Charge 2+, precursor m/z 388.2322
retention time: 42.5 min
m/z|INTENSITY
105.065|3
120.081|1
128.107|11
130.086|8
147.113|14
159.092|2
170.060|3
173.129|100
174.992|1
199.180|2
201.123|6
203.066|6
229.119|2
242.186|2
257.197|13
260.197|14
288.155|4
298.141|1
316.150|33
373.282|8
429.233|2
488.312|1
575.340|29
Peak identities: 130.09 y1-NH3, 147.11 y1, 173.13 a2, 201.12 b2, 203.07 internal SD, 229.12 internal DL, 242.19 y2-H2O, 260.20 y2, 288.16 b3, 298.14 internal ISD-H2O, 316.15 internal ISD, 373.28 y3, 429.23 internal ISDL, 488.31 y4, 575.34 y5
Leading candidate: SISDLLK
Conf.: 75%
Lower-ranked matches: VTSDILK, probability 20%

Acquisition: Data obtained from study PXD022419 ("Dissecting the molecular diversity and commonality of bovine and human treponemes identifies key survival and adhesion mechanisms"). Sample conditions: organism: Treponema pedis; material: cell pellet. The protein sample was treated with trypsin for digestion. Analysis was carried out on Q Exactive.